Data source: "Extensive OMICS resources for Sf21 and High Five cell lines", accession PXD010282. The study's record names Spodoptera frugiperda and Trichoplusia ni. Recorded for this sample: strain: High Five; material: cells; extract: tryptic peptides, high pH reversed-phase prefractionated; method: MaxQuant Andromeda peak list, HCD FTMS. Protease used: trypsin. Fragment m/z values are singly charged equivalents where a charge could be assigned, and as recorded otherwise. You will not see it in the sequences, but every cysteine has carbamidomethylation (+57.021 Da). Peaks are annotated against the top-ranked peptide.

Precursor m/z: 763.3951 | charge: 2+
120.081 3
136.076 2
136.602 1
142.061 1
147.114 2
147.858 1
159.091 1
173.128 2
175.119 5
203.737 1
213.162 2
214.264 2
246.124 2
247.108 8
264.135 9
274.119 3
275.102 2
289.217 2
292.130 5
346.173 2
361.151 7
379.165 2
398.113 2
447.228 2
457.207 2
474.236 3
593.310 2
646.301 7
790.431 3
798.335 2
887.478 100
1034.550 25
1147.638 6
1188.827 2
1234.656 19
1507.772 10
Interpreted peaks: 887.478 = y8, 1034.550 = y9, 1234.656 = y11, 264.135 = a2, 361.151 = b3-H2O, 1147.638 = y10, 175.119 = y1, 292.130 = b2, 474.236 = b4-H2O, 120.081 = imm. F, 790.431 = y7, 274.119 = b2-H2O, 136.076 = imm. Y, 379.165 = b3, 275.102 = b2-NH3
Best match: QYSLFPGQTVVMR, near certain, 99%
Modifications: none | Explained intensity: 78% | Bonds covered: 6 of 12 | Species: Trichoplusia ni | Observed mass: 1524.776 Da | Order taken from the database: Q1-Y2, G7-M12